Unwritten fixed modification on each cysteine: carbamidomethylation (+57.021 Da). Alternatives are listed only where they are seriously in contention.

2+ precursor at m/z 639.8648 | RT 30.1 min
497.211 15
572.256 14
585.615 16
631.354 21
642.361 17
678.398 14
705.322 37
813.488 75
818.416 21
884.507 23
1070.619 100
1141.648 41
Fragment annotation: y7 = 813.49 | y8 = 884.51 | y10 = 1070.62 | y11 = 1141.65 | p-NH3(2+) = 631.35
Match: HASVAPVTDIIR
Conf.: strong
Formula: C56H95N17O17
Mass error: +4.6 ppm
Explained intensity: 66%
Bonds covered: 4 of 11
Residues whose order the peaks leave open: S3-V4, P6-R12

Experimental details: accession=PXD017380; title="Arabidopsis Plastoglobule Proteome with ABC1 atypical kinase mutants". Sample species: Arabidopsis thaliana. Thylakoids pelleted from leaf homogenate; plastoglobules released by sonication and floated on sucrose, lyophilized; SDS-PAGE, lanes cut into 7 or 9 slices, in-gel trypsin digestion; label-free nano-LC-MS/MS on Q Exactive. Sample conditions: strain: Col-0; time: 2.5 weeks growth; medium: soil, 16 hour photoperiod. Cleavage enzyme: trypsin. Acquisition was done on Q Exactive.